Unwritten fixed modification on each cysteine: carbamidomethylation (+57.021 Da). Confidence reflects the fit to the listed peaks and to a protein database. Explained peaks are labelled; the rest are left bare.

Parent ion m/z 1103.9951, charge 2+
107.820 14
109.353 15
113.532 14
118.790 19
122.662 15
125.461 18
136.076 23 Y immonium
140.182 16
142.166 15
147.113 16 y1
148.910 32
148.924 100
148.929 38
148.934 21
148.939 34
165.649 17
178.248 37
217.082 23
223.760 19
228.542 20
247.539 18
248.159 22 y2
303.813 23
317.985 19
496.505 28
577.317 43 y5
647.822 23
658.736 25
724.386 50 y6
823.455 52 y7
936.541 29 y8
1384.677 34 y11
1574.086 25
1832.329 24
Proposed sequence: ADYTDEQWM(ox)DIVFSELTK [high]
Elemental formula: C98H143N21O35S
Calculated monoisotopic mass: 2205.9776 Da
Precursor mass error: -0.9 ppm
Intensity explained: 29%
Backbone bonds with an ion: 7 of 17
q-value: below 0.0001

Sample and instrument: Species: Prevotella intermedia ATCC 25611 = DSM 20706. Conditions of this sample: strain: ATCC 25611. The proteins had been digested by trypsin. The mass spectrometer was Orbitrap Fusion Lumos.